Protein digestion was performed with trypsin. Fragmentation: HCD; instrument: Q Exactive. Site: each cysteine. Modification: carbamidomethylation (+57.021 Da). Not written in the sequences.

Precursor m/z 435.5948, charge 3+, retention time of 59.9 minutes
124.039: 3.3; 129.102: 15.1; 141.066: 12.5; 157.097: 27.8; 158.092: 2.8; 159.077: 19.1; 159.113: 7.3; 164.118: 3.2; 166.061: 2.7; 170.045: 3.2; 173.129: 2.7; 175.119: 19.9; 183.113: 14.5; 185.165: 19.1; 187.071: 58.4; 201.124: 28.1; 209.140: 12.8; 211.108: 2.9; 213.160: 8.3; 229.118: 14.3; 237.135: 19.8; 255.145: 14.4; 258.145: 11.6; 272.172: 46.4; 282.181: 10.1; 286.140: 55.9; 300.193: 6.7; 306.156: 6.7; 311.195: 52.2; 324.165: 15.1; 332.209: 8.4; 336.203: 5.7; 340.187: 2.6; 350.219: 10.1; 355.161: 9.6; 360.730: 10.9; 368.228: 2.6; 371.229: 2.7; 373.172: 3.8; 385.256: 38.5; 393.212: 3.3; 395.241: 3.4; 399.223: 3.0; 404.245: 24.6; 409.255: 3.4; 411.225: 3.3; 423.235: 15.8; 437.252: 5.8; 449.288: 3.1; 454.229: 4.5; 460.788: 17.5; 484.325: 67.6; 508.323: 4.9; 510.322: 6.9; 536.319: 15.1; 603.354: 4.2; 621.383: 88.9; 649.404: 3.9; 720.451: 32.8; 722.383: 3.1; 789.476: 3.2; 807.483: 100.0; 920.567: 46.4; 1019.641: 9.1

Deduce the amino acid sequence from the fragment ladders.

The precursor, m/z 435.5948 with charge state 3+, has neutral mass 1303.763 Da.

y ladder (C-terminus first), start = water + proton (19.018):
y1 175.119: +156.101 = R
y2 272.172: +97.053 = P
y3 385.256: +113.084 = L/I
y4 484.325: +99.069 = V
y5 621.383: +137.058 = H
y6 720.451: +99.068 = V
y7 807.483: +87.032 = S
y8 920.567: +113.084 = L/I
y9 1019.641: +99.074 = V
From the final y ion to the whole peptide (MH+): 285.13 = a gap consistent with E + R, or V + W

With a proton (1.007) as the starting point, the b ladder from the N-terminus reads:
b(n) 157.097: +156.090 = a gap consistent with R, or G + V
b(n) 286.140: +129.043 = E

Reading, N- to C-terminus: {156.090}EVLSVHVLPR (unresolved stretches are given as masses). L = Leu or Ile.

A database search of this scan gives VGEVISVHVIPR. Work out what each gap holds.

VG accounts for the 156.090 gap (calc. 156.090).
The peptide's calculated mass is 1303.761 Da.

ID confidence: 85%
Alternatives: VGELVSVHVIPR [10%]
Peak labels (top candidate):
| m/z | ion |
|---|---|
| 129.102 | a2 |
| 157.097 | b2 |
| 158.092 | y1-NH3 |
| 159.077 | int. GE-CO |
| 173.129 | int. IS-CO |
| 175.119 | y1 |
| 183.113 | int. IS-H2O |
| 185.165 | int. VI-CO |
| 187.071 | int. GE |
| 201.124 | int. IS |
| 209.140 | int. VH-CO |
| 211.108 | int. EV-H2O |
| 213.160 | int. VI |
| 229.118 | int. EV |
| 237.135 | int. VH |
| 255.145 | y2-NH3 |
| 258.145 | a3 |
| 272.172 | y2 |
| 282.181 | int. VIS-H2O |
| 286.140 | b3 |
| 300.193 | int. VIS |
| 306.156 | int. SVH-H2O |
| 311.195 | y5^2+ |
| 324.165 | int. SVH |
| 336.203 | int. VHV |
| 350.219 | int. HVI |
| 360.730 | y6^2+ |
| 368.228 | y3-NH3 |
| 385.256 | y3 |
| 395.241 | y7-H2O^2+ |
| 399.223 | int. GEVI |
| 404.245 | y7^2+ |
| 411.225 | b8^2+ |
| 423.235 | int. SVHV |
| 437.252 | int. ISVH |
| 449.288 | int. VHVI |
| 460.788 | y8^2+ |
| 484.325 | y4 |
| 510.322 | y9^2+ |
| 603.354 | y11^2+ |
| 621.383 | y5 |
| 720.451 | y6 |
| 789.476 | y7-H2O |
| 807.483 | y7 |
| 920.567 | y8 |
| 1019.641 | y9 |